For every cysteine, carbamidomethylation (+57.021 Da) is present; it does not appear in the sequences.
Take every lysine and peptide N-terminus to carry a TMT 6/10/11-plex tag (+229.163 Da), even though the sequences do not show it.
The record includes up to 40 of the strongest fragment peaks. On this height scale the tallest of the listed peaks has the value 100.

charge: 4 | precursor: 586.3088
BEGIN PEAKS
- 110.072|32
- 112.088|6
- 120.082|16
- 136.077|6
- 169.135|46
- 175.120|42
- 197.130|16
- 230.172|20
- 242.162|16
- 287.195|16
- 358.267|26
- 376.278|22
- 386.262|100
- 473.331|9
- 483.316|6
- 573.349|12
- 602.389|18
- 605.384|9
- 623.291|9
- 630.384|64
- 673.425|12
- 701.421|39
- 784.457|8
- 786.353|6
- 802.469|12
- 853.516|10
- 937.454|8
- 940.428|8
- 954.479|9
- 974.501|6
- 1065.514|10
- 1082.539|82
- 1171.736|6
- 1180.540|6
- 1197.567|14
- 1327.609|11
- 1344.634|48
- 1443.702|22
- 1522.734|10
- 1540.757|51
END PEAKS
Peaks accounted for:
- y1 +R, 175.120
- y4 +EIR, 573.349
- y7 +HED, 954.479
- y9 +GA, 1082.539
- y10 +D, 1197.567
- y11 +F, 1344.634
- y12 +V, 1443.702
- y13 +P, 1540.757
- b1 +G, 287.195
- b2 +V, 386.262
- b3 +P, 483.316
- b4 +F, 630.384
- b5 +A, 701.421
- b6 +T, 802.469
- y7-17, 937.454
- y9-17, 1065.514
- y10-17, 1180.540
- y11-17, 1327.609
- y13-18, 1522.734
- b6-18, 784.457
- a2, 358.267
- a4, 602.389
- a5, 673.425
- internal VP-28, 169.135
- internal VP, 197.130
- immonium H, 110.072
- immonium R-17, 112.088
- immonium F, 120.082
- whole tag, 230.172
Assignment: GVPFATPVFDGAHEDEIRR (99%)
Modified residues: only the fixed ones
Chemical formula: C102[13C]4H161N28[15N]O31
Mass error: +1.8 ppm
Share of listed intensity explained: 88%
Bonds covered: 13 of 18
Order not shown by the fragments: G11-A12, H13-D15, E16-R18

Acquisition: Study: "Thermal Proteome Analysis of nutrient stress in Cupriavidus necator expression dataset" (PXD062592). In terms of species, the sample is from Cupriavidus necator H16. Conditions of this sample: strain: H16; material: cells. Proteolysis: trypsin. Data acquired on Q Exactive. Fragment m/z values are singly charged equivalents where a charge could be assigned, and as recorded otherwise.